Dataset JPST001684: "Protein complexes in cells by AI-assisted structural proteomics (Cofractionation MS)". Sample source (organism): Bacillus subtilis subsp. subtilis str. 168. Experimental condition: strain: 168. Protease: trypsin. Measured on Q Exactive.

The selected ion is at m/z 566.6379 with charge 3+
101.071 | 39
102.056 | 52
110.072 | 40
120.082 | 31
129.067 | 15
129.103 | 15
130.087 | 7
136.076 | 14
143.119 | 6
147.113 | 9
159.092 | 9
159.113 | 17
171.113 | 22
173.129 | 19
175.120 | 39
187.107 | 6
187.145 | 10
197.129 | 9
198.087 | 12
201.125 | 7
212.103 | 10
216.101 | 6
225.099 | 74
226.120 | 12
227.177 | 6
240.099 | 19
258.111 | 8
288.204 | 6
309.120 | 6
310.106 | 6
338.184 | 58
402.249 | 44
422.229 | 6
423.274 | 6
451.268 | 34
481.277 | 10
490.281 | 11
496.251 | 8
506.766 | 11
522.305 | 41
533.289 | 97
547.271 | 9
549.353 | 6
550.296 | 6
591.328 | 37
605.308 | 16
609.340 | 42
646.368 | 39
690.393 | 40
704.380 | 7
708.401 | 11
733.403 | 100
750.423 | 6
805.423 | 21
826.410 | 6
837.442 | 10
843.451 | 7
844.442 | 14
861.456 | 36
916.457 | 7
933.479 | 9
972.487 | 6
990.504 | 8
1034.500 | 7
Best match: SHILASVEQSLMNLR 0.99
Modifications: none
Precursor error: -0.7 ppm
Intensity explained: 75%
Backbone bonds with an ion: 13 of 14
Protein's organism: Bacillus subtilis
Observed mass: 1696.892 Da
Order taken from the database: S1-H2
Labelled peaks:
175.120  y_1
288.204  y_2
402.249  y_3
533.289  y_4
646.368  y_5
733.403  y_6
861.456  y_7
990.504  y_8
225.099  b_2
338.184  b_3
451.268  b_4
522.305  b_5
609.340  b_6
708.401  b_7
837.442  b_8
843.451  y_7-H2O
844.442  y_7-NH3
422.229  y_7-H2O++
972.487  y_8-H2O
591.328  b_6-H2O
690.393  b_7-H2O
423.274  a_4
159.113  internal-SV-CO
173.129  internal-SL-CO
187.107  internal-SV
198.087  internal-QS-H2O
201.125  internal-SL
216.101  internal-QS
227.177  internal-IL
240.099  internal-EQ-H2O
258.111  internal-EQ
101.071  imm Q
102.056  imm E
110.072  imm H